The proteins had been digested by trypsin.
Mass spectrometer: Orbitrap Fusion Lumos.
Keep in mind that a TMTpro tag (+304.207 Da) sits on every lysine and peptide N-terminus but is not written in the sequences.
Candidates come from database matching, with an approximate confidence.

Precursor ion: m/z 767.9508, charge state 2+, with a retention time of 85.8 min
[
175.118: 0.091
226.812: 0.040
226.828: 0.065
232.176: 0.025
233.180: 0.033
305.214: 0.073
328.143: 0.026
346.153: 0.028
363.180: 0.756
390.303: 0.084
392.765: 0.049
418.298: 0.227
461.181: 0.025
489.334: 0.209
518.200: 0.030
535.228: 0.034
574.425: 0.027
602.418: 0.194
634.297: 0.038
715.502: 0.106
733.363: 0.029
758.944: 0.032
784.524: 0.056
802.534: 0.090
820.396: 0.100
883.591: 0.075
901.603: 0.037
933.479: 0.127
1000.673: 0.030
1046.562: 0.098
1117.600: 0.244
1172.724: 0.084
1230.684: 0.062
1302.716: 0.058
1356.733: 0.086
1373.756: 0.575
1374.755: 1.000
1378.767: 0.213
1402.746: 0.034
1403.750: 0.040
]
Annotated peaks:
175.118 → y1 +R
363.180 → y3 +GM
535.228 → y5 +GD
634.297 → y6 +V
733.363 → y7 +V
820.396 → y8 +S
933.479 → y9 +I
1046.562 → y10 +I
1117.600 → y11 +A
418.298 → b1 +L
489.334 → b2 +A
602.418 → b3 +I
715.502 → b4 +I
802.534 → b5 +S
901.603 → b6 +V
1000.673 → b7 +V
1172.724 → b9 +GD
346.153 → y3-NH3
461.181 → y4-NH3
518.200 → y5-NH3
784.524 → b5-H2O
883.591 → b6-H2O
390.303 → a1
574.425 → a3
758.944 → p-H2O²⁺
305.214 → tag ion
Call: LAIISVVGDGMR
Certainty: 0.99
Competing matches: none
PTMs: only the fixed ones | Chemical formula: C61[13C]7H120N16[15N]2O19S | Intensity explained: 56% | Bonds covered: 9 of 11 | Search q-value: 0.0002 | Precursor neutral mass: 1533.887 Da | Stretches of unproven order: G8-D9, G10-M11